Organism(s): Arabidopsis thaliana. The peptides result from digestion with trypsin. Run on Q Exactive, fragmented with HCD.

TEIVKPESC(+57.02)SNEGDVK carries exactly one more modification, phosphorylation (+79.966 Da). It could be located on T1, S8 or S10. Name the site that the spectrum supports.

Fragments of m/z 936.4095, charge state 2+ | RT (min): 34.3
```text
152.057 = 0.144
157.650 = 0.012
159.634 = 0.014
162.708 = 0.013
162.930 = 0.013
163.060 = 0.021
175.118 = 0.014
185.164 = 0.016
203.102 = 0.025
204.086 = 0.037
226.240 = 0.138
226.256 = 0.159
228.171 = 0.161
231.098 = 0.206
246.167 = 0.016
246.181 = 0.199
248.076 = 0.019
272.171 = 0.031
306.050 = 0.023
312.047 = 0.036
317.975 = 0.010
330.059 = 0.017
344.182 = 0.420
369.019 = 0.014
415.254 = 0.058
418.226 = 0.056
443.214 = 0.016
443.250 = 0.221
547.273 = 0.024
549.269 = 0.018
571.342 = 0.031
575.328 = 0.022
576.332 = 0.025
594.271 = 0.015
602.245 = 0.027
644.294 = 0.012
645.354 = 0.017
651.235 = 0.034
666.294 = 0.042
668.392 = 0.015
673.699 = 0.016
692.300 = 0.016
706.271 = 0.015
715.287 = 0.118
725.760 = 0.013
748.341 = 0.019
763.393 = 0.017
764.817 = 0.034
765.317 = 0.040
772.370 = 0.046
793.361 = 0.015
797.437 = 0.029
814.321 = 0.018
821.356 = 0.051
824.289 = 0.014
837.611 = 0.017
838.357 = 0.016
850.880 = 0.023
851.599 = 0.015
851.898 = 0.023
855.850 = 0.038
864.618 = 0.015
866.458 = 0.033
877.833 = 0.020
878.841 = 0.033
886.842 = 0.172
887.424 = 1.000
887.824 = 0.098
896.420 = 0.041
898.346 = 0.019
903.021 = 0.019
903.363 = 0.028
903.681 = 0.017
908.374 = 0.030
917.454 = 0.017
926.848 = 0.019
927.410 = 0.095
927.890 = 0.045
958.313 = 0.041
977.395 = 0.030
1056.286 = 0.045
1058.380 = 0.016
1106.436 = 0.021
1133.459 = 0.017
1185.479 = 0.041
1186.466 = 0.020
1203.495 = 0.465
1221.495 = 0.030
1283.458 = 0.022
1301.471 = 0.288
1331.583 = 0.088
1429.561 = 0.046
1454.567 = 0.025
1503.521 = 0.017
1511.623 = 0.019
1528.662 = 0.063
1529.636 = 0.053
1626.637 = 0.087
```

Looking at y7 at 748.341 and y8 at 908.374, the match is with S8, not with S10. ion(s): b2 at 231.098, b4 at 443.250 and y11 at 1301.471 | fits: S8 | does not fit: T1. Site: S8. Peptide: TEIVKPES(+79.97)C(+57.02)SNEGDVK.

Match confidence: almost certain
Identified fragments: 203.102 a2; 228.171 y2-H2O; 231.098 b2; 246.181 y2; 344.182 b3; 415.254 a4; 418.226 y4; 443.250 b4; 547.273 y5; 571.342 b5; 602.245 y11-H3PO4²⁺; 644.294 y6-NH3; 651.235 y11²⁺; 666.294 y12-H3PO4²⁺; 668.392 b6; 706.271 y12-H2O²⁺; 715.287 y12²⁺; 748.341 y7; 764.817 y13²⁺; 765.317 y13²⁺ isotope; 772.370 y14-H3PO4²⁺; 797.437 b7; 821.356 y14²⁺; 866.458 b8-H3PO4; 887.424 prec-H3PO4²⁺; 908.374 y8; 927.410 prec-H2O²⁺; 927.890 prec-NH3²⁺; 977.395 y9-H3PO4; 1106.436 y10-H3PO4; 1203.495 y11-H3PO4; 1283.458 y11-H2O; 1301.471 y11; 1331.583 y12-H3PO4; 1429.561 y12; 1454.567 b12; 1511.623 b13; 1528.662 y13; 1626.637 b14